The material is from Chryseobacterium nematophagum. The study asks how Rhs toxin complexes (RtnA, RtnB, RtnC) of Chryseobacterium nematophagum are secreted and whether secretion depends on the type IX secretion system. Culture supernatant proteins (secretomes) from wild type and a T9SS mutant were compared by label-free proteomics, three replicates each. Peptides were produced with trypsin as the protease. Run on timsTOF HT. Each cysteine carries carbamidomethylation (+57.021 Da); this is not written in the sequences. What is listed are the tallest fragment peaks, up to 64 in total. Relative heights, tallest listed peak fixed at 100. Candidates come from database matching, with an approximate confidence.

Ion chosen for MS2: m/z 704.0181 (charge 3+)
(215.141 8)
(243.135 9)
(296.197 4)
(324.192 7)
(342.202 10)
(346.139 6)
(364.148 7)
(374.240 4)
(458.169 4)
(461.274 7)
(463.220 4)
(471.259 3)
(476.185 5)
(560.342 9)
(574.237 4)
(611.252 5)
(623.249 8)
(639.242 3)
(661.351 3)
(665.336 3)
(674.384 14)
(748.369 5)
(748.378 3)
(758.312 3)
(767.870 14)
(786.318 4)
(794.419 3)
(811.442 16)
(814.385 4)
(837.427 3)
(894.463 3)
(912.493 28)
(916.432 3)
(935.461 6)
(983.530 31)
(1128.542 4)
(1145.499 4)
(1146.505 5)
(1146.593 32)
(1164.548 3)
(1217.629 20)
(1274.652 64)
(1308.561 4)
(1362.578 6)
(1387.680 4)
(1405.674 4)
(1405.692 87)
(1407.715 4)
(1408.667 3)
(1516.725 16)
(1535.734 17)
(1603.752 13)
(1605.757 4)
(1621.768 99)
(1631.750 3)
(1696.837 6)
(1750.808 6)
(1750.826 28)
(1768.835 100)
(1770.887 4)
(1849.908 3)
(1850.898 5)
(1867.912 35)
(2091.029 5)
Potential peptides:
* Q[Deamidated]LVFSEMGAYATHNVSNIK (99%)
Modified residues: deamidation on Q1 | Theoretical neutral mass: 2109.0201 Da | Error: +5.9 ppm | Intensity explained: 82% | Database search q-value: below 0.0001 | Protein's organism: Chryseobacterium nematophagum | Residues whose order the peaks leave open: Q1-L2, N17-K19
Peak assignments: [(1768.835, "y16"), (1621.768, "y15"), (1405.692, "y13"), (1274.652, "y12"), (1867.912, "y17"), (1146.593, "y10"), (983.530, "y9"), (912.493, "y8"), (1750.826, "y16-H2O"), (1217.629, "y11"), (1516.725, "y14-H2O"), (811.442, "y7"), (674.384, "y6"), (767.870, "y14^2"), (1603.752, "y15-H2O"), (342.202, "b3"), (560.342, "y5"), (243.135, "b2"), (215.141, "a2"), (461.274, "y4"), (364.148, "internal-FSE"), (324.192, "b3-H2O"), (346.139, "internal-FSE-H2O"), (1850.898, "y17-H2O 13C"), (374.240, "y3"), (1387.680, "y13-H2O"), (463.220, "internal-VFSE"), (471.259, "b4-H2O"), (794.419, "y7-NH3"), (1849.908, "y17-H2O"), (1631.750, "b15-H2O")]